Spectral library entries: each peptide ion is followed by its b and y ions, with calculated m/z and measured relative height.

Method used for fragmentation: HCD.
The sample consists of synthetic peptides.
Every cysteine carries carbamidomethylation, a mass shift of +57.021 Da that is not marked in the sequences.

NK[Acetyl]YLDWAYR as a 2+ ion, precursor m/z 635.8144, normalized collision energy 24
(986.473,1000) [y7]  (285.156,720) [b2]  (823.410,420) [y6]  (448.219,240) [b3]  (710.326,210) [y5]  (595.299,140) [y4]
(578.793,110) [y8^2+]  (338.182,80) [y2]  (409.219,80) [y3]  (561.303,50) [b4]  (676.330,50) [b5]  (175.119,40) [y1]

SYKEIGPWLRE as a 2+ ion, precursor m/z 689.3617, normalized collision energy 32
(757.399,1000) [y6]  (999.526,820) [y8]  (870.483,780) [y7]  (564.314,560) [y9^2+]  (508.240,370) [b4]  (700.378,300) [y5]
(621.324,180) [b5]  (1127.621,170) [y9]  (379.198,100) [b3]  (304.162,70) [y2]  (615.835,60) [b10^2+]  (148.060,50) [y1]
(251.103,50) [b2]  (645.846,50) [y10^2+]  (603.325,30) [y4]

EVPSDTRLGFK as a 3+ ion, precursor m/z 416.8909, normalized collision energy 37
(721.436,1000) [y6]  (923.495,770) [y8]  (361.221,460) [y6^2+]  (462.251,390) [y8^2+]  (147.113,380) [y1]  (836.462,270) [y7]
(510.777,150) [y9^2+]  (351.203,130) [y3]  (294.181,110) [y2]  (464.287,110) [y4]  (229.118,100) [b2]  (418.735,80) [y7^2+]
(620.388,80) [y5]

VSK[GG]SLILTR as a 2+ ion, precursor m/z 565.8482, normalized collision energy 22
(516.314,1000) [y8^2+]  (472.798,900) [y7^2+]  (702.451,890) [y6]  (389.251,480) [y3]  (742.446,380) [b6]  (429.246,300) [b3]
(502.335,300) [y4]  (276.167,220) [y2]  (615.419,220) [y5]  (855.530,210) [b7]  (944.589,210) [y7]  (629.362,200) [b5]
(175.119,150) [y1]  (956.578,120) [b8]  (1031.621,120) [y8]  (187.108,90) [b2]

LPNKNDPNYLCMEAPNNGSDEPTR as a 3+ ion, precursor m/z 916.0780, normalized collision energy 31
(1086.481,1000) [y10]  (373.219,280) [y3]  (502.262,270) [y4]  (1157.518,260) [y11]  (543.744,230) [y10^2+]  (761.342,150) [y7]
(682.352,140) [b6]  (989.428,140) [y9]  (875.385,130) [y8]  (1286.561,130) [y12]  (1056.511,100) [b9]  (1417.601,90) [y13]
(528.759,80) [b9^2+]  (704.321,80) [y6]  (1577.632,80) [y14]  (175.119,70) [y1]  (1169.595,70) [b10]  (211.144,60) [b2]
(665.316,60) [b11^2+]  (893.448,60) [b8]  (579.263,50) [y11^2+]  (617.289,50) [y5]  (585.301,30) [b10^2+]  (1660.746,30) [b14]
(325.187,20) [b3]  (453.282,20) [b4]  (567.325,20) [b5]  (1329.626,20) [b11]  (1460.666,20) [b12]  (1690.716,20) [y15]
(830.877,10) [b14^2+]

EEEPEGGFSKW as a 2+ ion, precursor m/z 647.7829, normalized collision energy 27
(907.431,1000) [y8]  (454.219,850) [y8^2+]  (681.336,340) [y6]  (259.092,270) [b2]  (205.097,180) [y1]  (1036.473,180) [y9]
(420.224,150) [y3]  (388.135,120) [b3]  (810.378,110) [y7]  (333.192,100) [y2]  (624.314,80) [y5]  (567.293,70) [y4]
(518.740,30) [y9^2+]  (728.273,20) [b7]  (875.342,20) [b8]  (962.374,20) [b9]  (1090.469,10) [b10]

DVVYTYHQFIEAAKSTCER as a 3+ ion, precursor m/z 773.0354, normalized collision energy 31
(215.103,1000) [b2]  (1002.468,840) [y16^2+]  (788.880,650) [y13^2+]  (652.272,590) [y5]  (920.936,580) [y15^2+]  (314.171,500) [b3]
(1052.002,420) [y17^2+]  (870.412,380) [y14^2+]  (780.367,310) [y6]  (1051.484,280) [y9]  (922.441,260) [y8]  (851.404,250) [y7]
(1311.636,190) [y11]  (720.351,180) [y12^2+]  (565.240,170) [y4]  (1164.568,160) [y10]  (461.724,140) [y8^2+]  (526.245,140) [y9^2+]
(175.119,120) [y1]  (390.687,120) [y6^2+]  (1153.531,120) [b9]  (656.322,70) [y11^2+]  (1006.463,60) [b8]  (1439.695,60) [y12]
(426.206,50) [y7^2+]  (464.192,50) [y3]  (477.234,50) [b4]  (1007.472,50) [b17^2+]  (578.282,40) [b5]  (878.404,40) [b7]
(1266.615,30) [b10]  (577.269,20) [b9^2+]  (582.788,20) [y10^2+]  (1395.658,20) [b11]  (1466.695,20) [b12]

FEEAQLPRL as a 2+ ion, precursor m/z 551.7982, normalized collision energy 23
(826.478,1000) [y7]  (277.118,650) [b2]  (385.256,530) [y3]  (697.436,390) [y6]  (626.398,350) [y5]  (498.340,330) [y4]
(406.161,210) [b3]  (718.341,160) [b6]  (477.198,140) [b4]  (605.257,110) [b5]  (955.521,110) [y8]  (486.251,60) [b8^2+]
(413.743,40) [y7^2+]  (288.203,30) [y2]  (478.264,30) [y8^2+]  (815.393,10) [b7]